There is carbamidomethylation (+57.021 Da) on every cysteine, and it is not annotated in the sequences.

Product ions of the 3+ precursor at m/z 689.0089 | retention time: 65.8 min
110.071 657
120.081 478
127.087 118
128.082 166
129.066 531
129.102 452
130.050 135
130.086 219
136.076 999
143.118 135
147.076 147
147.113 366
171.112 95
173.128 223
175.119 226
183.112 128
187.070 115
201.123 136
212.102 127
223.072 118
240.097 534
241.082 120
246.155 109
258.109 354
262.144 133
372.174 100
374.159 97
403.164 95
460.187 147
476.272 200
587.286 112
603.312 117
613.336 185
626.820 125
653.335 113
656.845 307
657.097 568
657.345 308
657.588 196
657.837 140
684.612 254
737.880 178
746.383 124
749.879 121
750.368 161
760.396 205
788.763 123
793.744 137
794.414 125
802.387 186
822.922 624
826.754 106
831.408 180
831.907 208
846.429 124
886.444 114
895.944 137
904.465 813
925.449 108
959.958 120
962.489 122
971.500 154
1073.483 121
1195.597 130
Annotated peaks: 147.11 is y1 +K, 262.14 is y2 +D, 476.27 is y4 +TL, 613.34 is y5 +H, 760.40 is y6 +F, 962.49 is y8 +AM, 737.88 is y12++, 794.41 is y13++ +I, 822.92 is y14++ +G, 904.47 is y15++ +Y, 603.31 is y15+++, 258.11 is b2 +EQ, 959.96 is b16++, 129.10 is y1-H2O, 130.09 is y1-NH3, 587.29 is y10-NH3++, 895.94 is y15-NH3++, 240.10 is b2-H2O, 241.08 is b2-NH3, 403.16 is b3-H2O, 460.19 is b4-H2O, 143.12 is int(GI-CO), 171.11 is int(GI), 110.07 is immonium H, 120.08 is immonium F, 136.08 is immonium Y
Best candidate: EQYGIQRVEAMFHTLDK
Match probability: 0.99
Close rivals: none found
Elemental formula: C91H141N25O28S | Monoisotopic mass: 2064.0099 Da | Intensity explained: 54% | Bonds covered: 10 of 16 | Observed mass: 2064.005 Da

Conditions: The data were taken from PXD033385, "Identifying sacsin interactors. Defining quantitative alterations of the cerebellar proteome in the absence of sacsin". The study covers Homo sapiens and Mus musculus. The study asks what sacsin, the protein lost in the neurodegenerative ataxia ARSACS, does in neurons. Endogenous sacsin was immunoprecipitated from SH-SY5Y cells differentiated into neurons, with SACS knockout cells as the negative control, to find its interactors. Label-free proteomics compared cerebella of 5-month-old Sacs knockout and wild-type mice (3 each, each injected twice). Sample conditions: strain: C57BL/6; material: cerebellum; genotype: Sacs knockout; extract: whole tissue lysate (8 M urea); method: Orbitrap Exploris 480. Digestion of the proteins employed trypsin. Fragmentation was done with HCD.